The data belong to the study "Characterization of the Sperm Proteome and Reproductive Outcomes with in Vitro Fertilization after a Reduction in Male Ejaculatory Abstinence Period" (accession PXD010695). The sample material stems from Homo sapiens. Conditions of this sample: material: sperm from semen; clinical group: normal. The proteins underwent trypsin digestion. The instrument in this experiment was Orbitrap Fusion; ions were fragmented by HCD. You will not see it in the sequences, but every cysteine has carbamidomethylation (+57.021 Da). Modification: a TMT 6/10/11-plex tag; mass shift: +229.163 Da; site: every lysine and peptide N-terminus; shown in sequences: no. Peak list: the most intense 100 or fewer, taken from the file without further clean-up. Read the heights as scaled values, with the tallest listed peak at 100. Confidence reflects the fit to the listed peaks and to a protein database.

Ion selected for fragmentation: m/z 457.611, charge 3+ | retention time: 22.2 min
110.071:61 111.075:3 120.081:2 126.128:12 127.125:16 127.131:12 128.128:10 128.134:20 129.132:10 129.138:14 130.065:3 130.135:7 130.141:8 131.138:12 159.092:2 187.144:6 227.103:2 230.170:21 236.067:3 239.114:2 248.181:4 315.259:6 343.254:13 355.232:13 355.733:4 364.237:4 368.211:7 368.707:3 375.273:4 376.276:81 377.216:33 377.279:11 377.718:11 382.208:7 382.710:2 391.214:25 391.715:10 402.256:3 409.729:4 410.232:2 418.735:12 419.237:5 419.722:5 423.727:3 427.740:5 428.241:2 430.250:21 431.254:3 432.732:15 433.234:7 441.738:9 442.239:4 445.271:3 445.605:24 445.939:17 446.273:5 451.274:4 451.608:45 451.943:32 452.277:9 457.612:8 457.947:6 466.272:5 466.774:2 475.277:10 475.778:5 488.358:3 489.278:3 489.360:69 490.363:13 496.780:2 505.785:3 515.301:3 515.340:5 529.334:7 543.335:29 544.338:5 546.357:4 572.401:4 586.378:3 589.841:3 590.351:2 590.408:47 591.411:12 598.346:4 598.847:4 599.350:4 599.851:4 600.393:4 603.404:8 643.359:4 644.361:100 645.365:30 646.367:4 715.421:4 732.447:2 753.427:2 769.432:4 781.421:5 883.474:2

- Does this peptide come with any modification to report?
  Nope.

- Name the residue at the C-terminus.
  That is lysine (K).

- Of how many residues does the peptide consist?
  Length: 7 residues.

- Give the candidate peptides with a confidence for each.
  IWDHTIK
Est. probability: 99%
Could also be: n/a

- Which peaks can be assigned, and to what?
  y1 376.276
y2 489.360
y3 590.408
y4++ 364.237
b1 343.254
b2 529.334
b3 644.361
b4 781.421
b4++ 391.214
b5++ 441.738
y3-H2O 572.401
y4-H2O++ 355.232
y6-H2O++ 505.785
b4-H2O++ 382.208
b5-H2O++ 432.732
b6-H2O++ 489.278
a1 315.259
a4 753.427
prec-H2O+++ 451.608
prec+++ 457.612
internal-HT 239.114
H immonium 110.071
W immonium 159.092
tag ion 230.170
reporter ion 126.128
reporter ion 127.125
reporter ion 127.131
reporter ion 128.128
reporter ion 128.134
reporter ion 129.132
reporter ion 129.138
reporter ion 130.135
reporter ion 130.141
reporter ion 131.138
H immonium 13C 111.075
y4-H2O++ 13C 355.733
y1 13C 377.279
b4-H2O++ 13C 382.710
b4++ 13C 391.715
b5-H2O++ 13C 433.234
b5++ 13C 442.239
prec-H2O+++ 13C 451.943
prec-H2O+++ 13C2 452.277
prec+++ 13C 457.947
y2 13C 490.363
y3 13C 591.411
b3 13C 645.365
b3 13C2 646.367